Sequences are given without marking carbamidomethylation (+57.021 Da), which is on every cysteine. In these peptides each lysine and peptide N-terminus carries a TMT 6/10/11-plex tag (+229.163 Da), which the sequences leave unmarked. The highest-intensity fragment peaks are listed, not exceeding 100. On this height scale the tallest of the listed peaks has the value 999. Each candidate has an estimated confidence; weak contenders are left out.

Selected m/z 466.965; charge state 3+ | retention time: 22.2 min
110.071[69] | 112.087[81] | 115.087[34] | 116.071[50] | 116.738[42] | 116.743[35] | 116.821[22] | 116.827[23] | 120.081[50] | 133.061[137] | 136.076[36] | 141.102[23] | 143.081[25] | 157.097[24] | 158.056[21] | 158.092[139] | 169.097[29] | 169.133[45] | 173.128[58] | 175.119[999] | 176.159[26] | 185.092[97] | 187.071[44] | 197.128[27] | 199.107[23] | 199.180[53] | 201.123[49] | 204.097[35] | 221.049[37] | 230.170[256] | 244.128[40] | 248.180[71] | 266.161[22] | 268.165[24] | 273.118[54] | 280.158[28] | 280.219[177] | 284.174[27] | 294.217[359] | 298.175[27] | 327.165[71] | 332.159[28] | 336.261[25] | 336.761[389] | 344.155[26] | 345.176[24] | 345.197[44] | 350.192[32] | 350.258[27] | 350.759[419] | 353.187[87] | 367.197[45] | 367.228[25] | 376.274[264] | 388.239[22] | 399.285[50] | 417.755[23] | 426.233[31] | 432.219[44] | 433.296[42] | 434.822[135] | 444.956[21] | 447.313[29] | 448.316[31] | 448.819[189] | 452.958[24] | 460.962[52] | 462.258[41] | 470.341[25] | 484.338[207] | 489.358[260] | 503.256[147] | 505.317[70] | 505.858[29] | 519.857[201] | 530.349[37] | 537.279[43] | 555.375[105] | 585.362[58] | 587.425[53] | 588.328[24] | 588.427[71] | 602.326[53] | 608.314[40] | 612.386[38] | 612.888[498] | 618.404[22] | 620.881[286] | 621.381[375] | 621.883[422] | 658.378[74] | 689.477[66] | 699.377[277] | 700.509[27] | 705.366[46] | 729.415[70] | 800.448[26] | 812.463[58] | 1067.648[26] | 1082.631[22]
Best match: KLPVAAADR (99%)
Mods: only the fixed ones; Formula: C57[13C]8H113N15[15N]2O16; Theoretical neutral mass: 1397.8760 Da; Backbone bonds with an ion: 8 of 8; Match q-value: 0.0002; Observed mass: 1397.873 Da; Residues whose order the peaks leave open: none
Assignments:
- imm. R-17, 112.087
- internal-AA-28, 115.087
- internal-AA, 143.081
- y1-17, 158.092
- internal-PV-28, 169.133
- y1, 175.119
- internal-AD, 187.071
- internal-PV, 197.128
- cleaved tag, 230.170
- internal-PVA, 268.165
- y2-17, 273.118
- b1^2, 294.217
- y3-17, 344.155
- y7^2, 350.192
- b2^2, 350.759
- b3^2, 399.285
- y4, 432.219
- b4^2, 448.819
- parent-18^3, 460.962
- b5^2, 484.338
- y5, 503.256
- b6^2, 519.857
- b7^2, 555.375
- b1, 587.425
- y6, 602.326
- b8^2, 612.888
- y7, 699.377
- b2, 700.509
- y8, 812.463

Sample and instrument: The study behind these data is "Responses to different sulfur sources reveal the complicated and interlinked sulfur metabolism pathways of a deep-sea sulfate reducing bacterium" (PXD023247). This sample is of Oceanidesulfovibrio marinus origin. Recorded for this sample: run type: fraction series; strain: CS1; material: cells. Digestion was done with trypsin. Spectra were acquired by HCD fragmentation; the instrument was Q Exactive Plus.